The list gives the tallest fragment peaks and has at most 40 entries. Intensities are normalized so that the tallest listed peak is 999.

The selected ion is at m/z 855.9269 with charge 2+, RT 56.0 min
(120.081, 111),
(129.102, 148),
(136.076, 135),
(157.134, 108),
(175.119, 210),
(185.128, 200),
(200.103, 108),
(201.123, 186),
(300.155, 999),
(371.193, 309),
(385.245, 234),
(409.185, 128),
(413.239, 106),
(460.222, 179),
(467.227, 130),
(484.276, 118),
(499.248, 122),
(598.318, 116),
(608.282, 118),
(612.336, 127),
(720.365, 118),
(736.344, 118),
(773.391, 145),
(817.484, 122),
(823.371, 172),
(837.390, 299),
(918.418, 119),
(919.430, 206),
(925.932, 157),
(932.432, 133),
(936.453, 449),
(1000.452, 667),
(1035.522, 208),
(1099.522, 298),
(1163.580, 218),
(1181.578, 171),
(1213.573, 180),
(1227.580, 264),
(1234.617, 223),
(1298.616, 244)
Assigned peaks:
mz,ion
175.12,y1 +R
409.19,y3 +SM[Oxidation]
608.28,y5 +QA
736.34,y6 +Q
837.39,y7 +T
1000.45,y8 +Y
1099.52,y9 +V
1227.58,y10 +Q
1298.62,y11 +A
185.13,b2 +IA
300.16,b3 +D
413.24,b4 +I
484.28,b5 +A
612.34,b6 +Q
773.39,y7-CH4SO
936.45,y8-CH4SO
1035.52,y9-CH4SO
1163.58,y10-CH4SO
1234.62,y11-CH4SO
157.13,a2
385.25,a4
200.10,int(AQ)
371.19,int(ADIA)
136.08,Imm-Y
Best match: IADIAQVYTQQASM[Oxidation]R (secure, 99%)
Calculated monoisotopic mass: 1709.8407 Da
Error: -0.8 ppm
Bonds covered: 11 of 14
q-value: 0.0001
From protein: Proteasome subunit alpha type (Esi_0188_0013, D7FPB2)
Species: Ectocarpus siliculosus
Measured neutral mass: 1709.839 Da
Residues the ladder does not order: I1-A2, Q11-A12, S13-M14

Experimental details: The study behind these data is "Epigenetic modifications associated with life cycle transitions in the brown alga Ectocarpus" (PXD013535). Organism(s): Ectocarpus siliculosus. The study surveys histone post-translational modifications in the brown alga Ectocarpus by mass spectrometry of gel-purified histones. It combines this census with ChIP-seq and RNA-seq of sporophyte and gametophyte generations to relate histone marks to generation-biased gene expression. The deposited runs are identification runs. Sample conditions: strain: Ec32; material: histones from isolated nuclei; extract: acid-extracted histones, SDS-PAGE gel band, protease digest. Enzymatic digestion was performed using trypsin. Mass spectrometer Q Exactive HF-X, fragmentation HCD.